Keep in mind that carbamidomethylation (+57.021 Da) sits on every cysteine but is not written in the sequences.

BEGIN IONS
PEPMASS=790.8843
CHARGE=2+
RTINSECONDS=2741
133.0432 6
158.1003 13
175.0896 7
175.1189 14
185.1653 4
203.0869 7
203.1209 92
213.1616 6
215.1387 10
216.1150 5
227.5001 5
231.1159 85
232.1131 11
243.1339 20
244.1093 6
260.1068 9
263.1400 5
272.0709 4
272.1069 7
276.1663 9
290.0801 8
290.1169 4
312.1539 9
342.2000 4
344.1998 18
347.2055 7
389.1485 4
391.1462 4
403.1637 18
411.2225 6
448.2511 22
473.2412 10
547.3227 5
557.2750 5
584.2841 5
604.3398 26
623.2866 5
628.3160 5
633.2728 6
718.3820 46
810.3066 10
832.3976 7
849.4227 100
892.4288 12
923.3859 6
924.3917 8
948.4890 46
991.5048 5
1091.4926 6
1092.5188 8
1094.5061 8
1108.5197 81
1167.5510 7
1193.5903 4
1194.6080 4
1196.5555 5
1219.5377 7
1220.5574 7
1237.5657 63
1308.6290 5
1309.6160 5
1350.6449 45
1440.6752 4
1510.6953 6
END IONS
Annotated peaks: Imm-C(cam) (133.0432), y1 (175.1189), int. VL-CO (185.1653), a2 (203.1209), int. VL (213.1616), int. LE-CO (215.1387), b2 (231.1159), int. CV-CO (232.1131), int. LE (243.1339), int. CV (260.1068), int. EC-H2O (272.0709), y2 (276.1663), int. EC (290.0801), int. VLE (342.2000), b3 (344.1998), y3 (347.2055), int. ECV (389.1485), int. CVM (391.1462), int. LEC (403.1637), y4 (448.2511), b4 (473.2412), y5 (547.3227), y6 (604.3398), b5 (633.2728), y7 (718.3820), y8-NH3 (832.3976), y8 (849.4227), y9 (948.4890), y10-NH3 (1091.4926), y10 (1108.5197), y11 (1237.5657), y12 (1350.6449)
Potential peptides:
- MVLECVMNGVTATR	0.99
Modified residues: only the fixed ones; Molecular formula: C64H113N19O21S3; Error: +1.3 ppm; Explained intensity: 80%; Backbone bonds with an ion: 12 of 13; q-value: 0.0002; Protein: Fatty acid-binding protein, adipocyte (FABP4, P48035); Order not shown by the fragments: M1-V2

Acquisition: Species of origin: Bos taurus. Sample conditions: strain: Holstein; material: rumen epithelium. Peptides were generated by digestion with trypsin. The fragmentation method was HCD, and the measurements were made on Q Exactive HF.